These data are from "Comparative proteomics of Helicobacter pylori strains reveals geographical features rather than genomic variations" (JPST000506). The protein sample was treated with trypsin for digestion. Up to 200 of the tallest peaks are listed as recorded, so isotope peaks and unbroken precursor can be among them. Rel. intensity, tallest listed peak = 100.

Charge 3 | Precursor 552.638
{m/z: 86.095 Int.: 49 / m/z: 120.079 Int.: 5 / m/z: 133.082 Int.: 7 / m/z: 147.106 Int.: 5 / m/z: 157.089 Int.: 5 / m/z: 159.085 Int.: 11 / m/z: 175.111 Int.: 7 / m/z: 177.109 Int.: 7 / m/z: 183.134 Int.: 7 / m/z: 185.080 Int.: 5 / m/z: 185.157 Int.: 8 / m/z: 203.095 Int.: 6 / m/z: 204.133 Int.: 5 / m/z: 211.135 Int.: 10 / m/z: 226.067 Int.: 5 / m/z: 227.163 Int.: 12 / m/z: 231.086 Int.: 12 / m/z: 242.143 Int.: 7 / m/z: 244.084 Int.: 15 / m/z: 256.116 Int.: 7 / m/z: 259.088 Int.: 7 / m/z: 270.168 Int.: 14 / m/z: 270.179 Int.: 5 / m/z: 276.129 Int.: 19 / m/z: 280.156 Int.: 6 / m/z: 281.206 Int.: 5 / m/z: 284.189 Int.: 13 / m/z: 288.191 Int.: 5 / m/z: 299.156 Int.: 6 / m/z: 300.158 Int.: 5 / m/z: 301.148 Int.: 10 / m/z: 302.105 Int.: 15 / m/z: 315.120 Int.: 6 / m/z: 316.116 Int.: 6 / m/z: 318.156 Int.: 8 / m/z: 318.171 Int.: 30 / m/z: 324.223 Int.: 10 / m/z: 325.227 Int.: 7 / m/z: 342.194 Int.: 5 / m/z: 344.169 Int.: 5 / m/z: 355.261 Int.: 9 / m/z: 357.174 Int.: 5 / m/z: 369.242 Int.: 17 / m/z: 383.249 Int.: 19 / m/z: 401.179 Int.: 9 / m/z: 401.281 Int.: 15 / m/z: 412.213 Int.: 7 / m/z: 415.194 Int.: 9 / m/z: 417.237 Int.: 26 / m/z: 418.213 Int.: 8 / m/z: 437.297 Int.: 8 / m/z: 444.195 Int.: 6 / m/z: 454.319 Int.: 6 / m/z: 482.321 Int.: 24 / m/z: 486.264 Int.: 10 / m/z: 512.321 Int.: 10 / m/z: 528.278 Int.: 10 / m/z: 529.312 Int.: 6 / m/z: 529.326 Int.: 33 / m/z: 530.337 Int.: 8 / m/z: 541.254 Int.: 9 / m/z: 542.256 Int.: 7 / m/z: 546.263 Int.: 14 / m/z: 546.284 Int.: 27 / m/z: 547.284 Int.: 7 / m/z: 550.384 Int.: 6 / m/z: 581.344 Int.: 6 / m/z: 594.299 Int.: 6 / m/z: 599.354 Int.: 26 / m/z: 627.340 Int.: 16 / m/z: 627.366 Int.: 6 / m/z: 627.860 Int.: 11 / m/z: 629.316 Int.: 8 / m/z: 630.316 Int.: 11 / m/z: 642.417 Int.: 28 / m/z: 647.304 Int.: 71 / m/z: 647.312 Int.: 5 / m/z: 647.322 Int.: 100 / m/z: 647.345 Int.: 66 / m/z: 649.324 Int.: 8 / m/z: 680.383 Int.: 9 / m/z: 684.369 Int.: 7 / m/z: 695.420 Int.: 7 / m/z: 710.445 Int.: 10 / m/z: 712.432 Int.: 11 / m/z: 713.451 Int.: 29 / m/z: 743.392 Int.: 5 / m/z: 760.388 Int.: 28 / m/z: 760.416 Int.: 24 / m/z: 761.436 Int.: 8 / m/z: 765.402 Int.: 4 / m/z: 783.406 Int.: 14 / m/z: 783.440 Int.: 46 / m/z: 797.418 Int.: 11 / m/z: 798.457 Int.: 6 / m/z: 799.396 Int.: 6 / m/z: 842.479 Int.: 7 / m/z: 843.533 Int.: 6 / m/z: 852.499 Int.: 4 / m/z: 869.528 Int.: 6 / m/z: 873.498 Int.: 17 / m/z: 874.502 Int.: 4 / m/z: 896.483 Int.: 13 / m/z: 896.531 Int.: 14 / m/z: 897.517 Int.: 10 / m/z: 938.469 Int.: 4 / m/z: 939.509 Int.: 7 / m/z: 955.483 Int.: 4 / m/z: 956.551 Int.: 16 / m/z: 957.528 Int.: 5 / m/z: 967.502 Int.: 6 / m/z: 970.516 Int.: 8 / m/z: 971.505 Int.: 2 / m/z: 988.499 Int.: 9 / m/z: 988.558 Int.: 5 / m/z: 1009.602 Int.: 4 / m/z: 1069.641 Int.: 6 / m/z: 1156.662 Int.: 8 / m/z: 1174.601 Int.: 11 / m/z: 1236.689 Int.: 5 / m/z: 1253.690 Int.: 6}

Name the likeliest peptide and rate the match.
VGILVWDLITEVNGK [99%]

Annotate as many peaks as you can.
y6 647.322
immonium L/I 86.095
b7 783.440
y3 318.171
y5 546.284
y4 417.237
y7 760.416
y8 873.498
b8 896.531
y6-NH3 630.316
y10 1174.601
y5-H2O 528.278
ILVW internal 512.321
y3-NH3 301.148
VWD internal 401.179
WDL internal 415.194
y6-H2O 629.316
y9-H2O 970.516
y5 M+1 547.284
b3 270.179
y2 204.133
y7-NH3 743.392
b9 1009.602
y8 M+1 874.502
y9-NH3 971.505

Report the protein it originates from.
HtrA (htrA, A0A5P6A7K8, Helicobacter pylori), residues 312 to 326.

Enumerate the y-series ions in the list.
y2, y3, y4, y5, y6, y7, y8 and y10.